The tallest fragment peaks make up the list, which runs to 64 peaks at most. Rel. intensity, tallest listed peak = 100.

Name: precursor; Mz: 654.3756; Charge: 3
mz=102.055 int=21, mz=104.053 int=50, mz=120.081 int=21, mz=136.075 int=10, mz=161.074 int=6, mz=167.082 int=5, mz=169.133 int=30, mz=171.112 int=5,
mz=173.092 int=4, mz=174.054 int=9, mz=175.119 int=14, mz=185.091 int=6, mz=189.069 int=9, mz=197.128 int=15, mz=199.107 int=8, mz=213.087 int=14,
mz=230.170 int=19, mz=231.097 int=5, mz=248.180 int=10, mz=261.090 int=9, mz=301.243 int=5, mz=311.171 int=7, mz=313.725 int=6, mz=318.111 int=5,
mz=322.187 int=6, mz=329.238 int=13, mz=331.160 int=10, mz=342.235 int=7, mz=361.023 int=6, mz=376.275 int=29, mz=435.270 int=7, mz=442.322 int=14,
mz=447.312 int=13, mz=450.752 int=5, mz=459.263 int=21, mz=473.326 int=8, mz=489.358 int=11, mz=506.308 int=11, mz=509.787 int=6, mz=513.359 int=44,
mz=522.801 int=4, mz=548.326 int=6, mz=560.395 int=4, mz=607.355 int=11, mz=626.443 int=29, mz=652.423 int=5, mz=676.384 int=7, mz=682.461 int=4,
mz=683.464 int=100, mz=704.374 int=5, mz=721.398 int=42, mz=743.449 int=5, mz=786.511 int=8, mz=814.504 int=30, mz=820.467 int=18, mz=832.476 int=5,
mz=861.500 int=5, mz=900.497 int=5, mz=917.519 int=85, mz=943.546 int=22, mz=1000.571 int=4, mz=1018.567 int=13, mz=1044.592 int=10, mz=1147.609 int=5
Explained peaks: 175.119 -> y1+ +R, 322.187 -> y2+ +F, 435.270 -> y3+ +I, 506.308 -> y4+ +A, 607.355 -> y5+ +T, 721.398 -> y6+ +N, 820.467 -> y7+ +V, 917.519 -> y8+ +P, 459.263 -> y8++, 1018.567 -> y9+ +T, 509.787 -> y9++, 1147.609 -> y10+ +E, 329.238 -> b1+ +(+229.16)-V, 442.322 -> b2+ +L, 513.359 -> b3+ +A, 626.443 -> b4+ +L, 683.464 -> b5+ +G, 814.504 -> b6+ +M, 943.546 -> b7+ +E, 1044.592 -> b8+ +T, 704.374 -> y6-NH3+, 900.497 -> y8-NH3+, 450.752 -> y8-NH3++, 301.243 -> a1+, 786.511 -> a6+, 161.074 -> int GM-CO, 169.133 -> int PV-CO, 171.112 -> int LG, 173.092 -> int TA, 189.069 -> int GM, 197.128 -> int PV, 199.107 -> int TP, 213.087 -> int ET-H2O, 231.097 -> int ET, 261.090 -> int ME, 311.171 -> int PVN, 318.111 -> int GME, 102.055 -> immonium E, 104.053 -> immonium M, 120.081 -> immonium F, 230.170 -> intact tag
Sequence: (+229.16)-VLALGMETPVNTAIFR
Estimated confidence: secure, 99%
Runners-up: -
Modified residues: a TMT 6/10/11-plex tag on the N-terminus | Chemical formula: C86[13C]4H150N21[15N]O24S | Precursor mass error: +1.6 ppm | Bond coverage: 15 of 15 | Observed mass: 1960.105 Da | Order not shown by the fragments: none

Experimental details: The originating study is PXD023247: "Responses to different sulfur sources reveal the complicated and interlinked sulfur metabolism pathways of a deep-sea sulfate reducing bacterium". Organism of origin: Oceanidesulfovibrio marinus. Sample conditions: run type: fraction series; strain: CS1; material: cells. The protein sample was treated with trypsin for digestion. The instrument in this experiment was Q Exactive Plus; ions were fragmented by HCD.